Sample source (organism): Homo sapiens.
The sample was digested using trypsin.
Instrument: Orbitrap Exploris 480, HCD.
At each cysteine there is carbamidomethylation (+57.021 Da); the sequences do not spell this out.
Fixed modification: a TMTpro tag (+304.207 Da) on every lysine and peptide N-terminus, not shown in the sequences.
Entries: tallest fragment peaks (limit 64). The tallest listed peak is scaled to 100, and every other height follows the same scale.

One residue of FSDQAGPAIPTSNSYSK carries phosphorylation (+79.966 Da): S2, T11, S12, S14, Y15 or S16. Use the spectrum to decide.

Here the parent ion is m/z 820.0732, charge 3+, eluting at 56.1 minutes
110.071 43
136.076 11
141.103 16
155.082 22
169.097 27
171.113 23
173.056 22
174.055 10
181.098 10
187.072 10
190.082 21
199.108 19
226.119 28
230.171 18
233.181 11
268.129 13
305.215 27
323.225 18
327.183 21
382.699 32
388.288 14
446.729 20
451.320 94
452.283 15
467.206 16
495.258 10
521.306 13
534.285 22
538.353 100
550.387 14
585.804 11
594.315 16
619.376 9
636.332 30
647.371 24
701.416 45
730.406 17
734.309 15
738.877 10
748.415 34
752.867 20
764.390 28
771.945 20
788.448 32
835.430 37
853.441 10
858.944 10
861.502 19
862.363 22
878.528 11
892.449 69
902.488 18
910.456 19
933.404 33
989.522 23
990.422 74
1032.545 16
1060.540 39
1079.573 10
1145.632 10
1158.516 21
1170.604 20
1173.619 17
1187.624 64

b5 at 933.404, b6 at 990.422 and y8 at 1187.624 can be matched with the modification on S2, but not with it on T11. The fragment evidence, b5 at 933.404, b6 at 990.422 and y8 at 1187.624, agrees with S2 but not with S12. There is a fit between b5 at 933.404, b6 at 990.422 and y8 at 1187.624 and S2, and none between b5 at 933.404, b6 at 990.422 and y8 at 1187.624 and S14. The answer is S2, corresponding to FS(+79.97)DQAGPAIPTSNSYSK.

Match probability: 90%
What each peak is:
136.076	Y immonium
141.103	int. PA-CO
155.082	int. GP
169.097	int. PA
171.113	int. PT-CO
181.098	int. PT-H2O
199.108	int. PT
226.119	int. AGP
305.215	whole tag
451.320	y1
452.283	b1
521.306	b2-H3PO4
538.353	y2
585.804	y8-NH3^2+
594.315	y8^2+
636.332	b3-H3PO4
701.416	y3
734.309	b3
764.390	b4-H3PO4
788.448	y4
835.430	b5-H3PO4
862.363	b4
892.449	b6-H3PO4
902.488	y5
933.404	b5
989.522	y6
990.422	b6
1060.540	b8-H3PO4
1158.516	b8
1170.604	y8-NH3
1173.619	b9-H3PO4
1187.624	y8